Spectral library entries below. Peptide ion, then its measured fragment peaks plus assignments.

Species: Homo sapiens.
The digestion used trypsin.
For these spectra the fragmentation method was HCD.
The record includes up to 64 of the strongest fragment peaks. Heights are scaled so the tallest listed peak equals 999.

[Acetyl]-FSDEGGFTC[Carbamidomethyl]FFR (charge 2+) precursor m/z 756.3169
115.999;25
120.081;230 <Imm-F>
129.103;40
130.249;27
132.961;25
134.096;103
136.076;45
143.009;25
144.081;127
147.113;35
147.841;25
153.147;24
162.091;999 <a1>
173.128;25
175.119;159 <y1>
197.110;27
203.033;25
203.067;30 <internal SD>
203.118;142
206.440;29
221.129;25
229.494;26
231.113;68
231.292;28
241.097;184
245.078;53 <internal DE>
247.704;26
249.123;256 <a2>
259.108;199 <b2-H2O>
262.086;50 <internal TC[Carbamidomethyl]>
267.465;26
277.118;111 <b2>
302.099;40 <internal DEG>
302.150;29
305.161;45 <y2-NH3>
317.089;27
322.188;66 <y2>
342.785;26
347.201;25
359.121;42 <internal DEGG>
374.135;103 <b3-H2O>
392.145;140 <b3>
418.200;28
464.572;28
469.258;85 <y3>
482.671;28
561.911;25
611.426;27
629.288;80 <y4>
730.333;162 <y5>
803.403;27
877.402;104 <y6>
934.422;180 <y7>
961.108;25
991.444;574 <y8>
1102.481;129 <y9-H2O>
1120.486;231 <y9>
1145.262;28
1149.276;29
1235.514;425 <y10>
1304.531;39 <y11-H2O>
1322.547;320 <y11>
1411.909;30
1495.544;41
Confidence: 99%

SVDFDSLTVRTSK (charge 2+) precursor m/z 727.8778
102.055;61
108.518;29
110.071;89
120.081;157 <Imm-F>
129.102;123 <y1-H2O>
130.086;91 <y1-NH3>
136.076;113
147.113;171 <y1>
156.465;29
159.113;999 <a2>
173.128;117 <internal SL-CO>
185.165;62
187.108;395 <b2>
201.123;77 <internal SL>
209.408;34
211.145;113
213.161;43
215.103;32 <internal VD>
215.138;29 <internal LT>
220.460;27
226.119;28
234.147;39 <y2>
235.108;152 <internal DF-CO>
239.140;51
244.031;29
263.104;79 <internal DF>
302.135;476 <b3>
332.195;90
378.134;58 <internal DFD>
474.953;28
491.300;97 <y4>
552.294;31
564.237;69 <b5>
577.324;89 <y10++>
590.372;86 <y5>
615.820;39
634.830;132 <y11++>
651.273;44 <b6>
657.862;54
679.336;33
691.412;268 <y6>
694.878;50
695.377;82
763.441;53
766.404;32
779.414;31
804.492;168 <y7>
891.525;411 <y8>
892.559;75
907.468;50
1006.552;442 <y9>
1007.589;84
1027.120;31
1035.683;32
1057.555;54
1121.567;83
1136.629;41
1153.620;238 <y10>
1154.659;73
1221.657;45
1251.674;47
1268.403;45
1268.648;585 <y11>
1425.284;30
Confidence: 99%